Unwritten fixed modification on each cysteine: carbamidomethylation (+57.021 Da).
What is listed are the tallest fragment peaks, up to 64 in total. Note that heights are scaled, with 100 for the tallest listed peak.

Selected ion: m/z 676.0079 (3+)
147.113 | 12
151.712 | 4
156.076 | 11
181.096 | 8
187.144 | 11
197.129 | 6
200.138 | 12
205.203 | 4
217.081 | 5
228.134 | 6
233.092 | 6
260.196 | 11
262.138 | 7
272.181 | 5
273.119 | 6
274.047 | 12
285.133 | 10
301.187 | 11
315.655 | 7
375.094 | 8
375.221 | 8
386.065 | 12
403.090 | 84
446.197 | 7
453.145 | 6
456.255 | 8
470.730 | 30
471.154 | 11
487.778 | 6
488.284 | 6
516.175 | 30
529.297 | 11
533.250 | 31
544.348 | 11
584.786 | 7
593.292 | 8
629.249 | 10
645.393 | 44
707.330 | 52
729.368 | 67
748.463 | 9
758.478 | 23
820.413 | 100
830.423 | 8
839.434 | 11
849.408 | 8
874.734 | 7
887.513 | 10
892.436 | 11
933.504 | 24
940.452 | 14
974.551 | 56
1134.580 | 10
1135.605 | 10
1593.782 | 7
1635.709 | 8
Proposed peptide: HFTFPVYCSEITGNLLK
Confidence: 99%
Chemical formula: C94H140N22O26S | Precursor error: -0.5 ppm | Matched intensity: 38% | Backbone bonds with an ion: 13 of 16 | Source protein: DNA cross-link repair 1A protein (DCLRE1A, Q6PJP8) | Measured neutral mass: 2025.002 Da
Peak assignments:
147.113 | 12 <y(1)>
151.712 | 4 <?>
156.076 | 11 <?>
181.096 | 8 <?>
187.144 | 11 <y(3)^2>
197.129 | 6 <?>
200.138 | 12 <?>
205.203 | 4 <?>
217.081 | 5 <?>
228.134 | 6 <?>
233.092 | 6 <?>
260.196 | 11 <y(2)>
262.138 | 7 <?>
272.181 | 5 <?>
273.119 | 6 <int TGN>
274.047 | 12 <?>
285.133 | 10 <b(2)>
301.187 | 11 <?>
315.655 | 7 <b(5)^2>
375.094 | 8 <?>
375.221 | 8 <?>
386.065 | 12 <?>
403.090 | 84 <?>
446.197 | 7 <?>
453.145 | 6 <?>
456.255 | 8 <?>
470.730 | 30 <?>
471.154 | 11 <?>
487.778 | 6 <y(9)^2>
488.284 | 6 <y(9)^2+i>
516.175 | 30 <?>
529.297 | 11 <?>
533.250 | 31 <b(4)>
544.348 | 11 <y(5)>
584.786 | 7 <?>
593.292 | 8 <?>
629.249 | 10 <?>
645.393 | 44 <y(6)>
707.330 | 52 <?>
729.368 | 67 <b(6)>
748.463 | 9 <?>
758.478 | 23 <y(7)>
820.413 | 100 <?>
830.423 | 8 <?>
839.434 | 11 <?>
849.408 | 8 <?>
874.734 | 7 <?>
887.513 | 10 <y(8)>
892.436 | 11 <b(7)>
933.504 | 24 <?>
940.452 | 14 <b(16)^2>
974.551 | 56 <y(9)>
1134.580 | 10 <y(10)>
1135.605 | 10 <?>
1593.782 | 7 <?>
1635.709 | 8 <b(14)-18>

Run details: Sample: Homo sapiens. The sample: strain: K562; treatment: none (nuclear proteome); extract: nuclear extract, FASP digest; method: label-free, SAX fractionation; fraction: SAX pH 4. Protease: trypsin. Fragmentation method: HCD.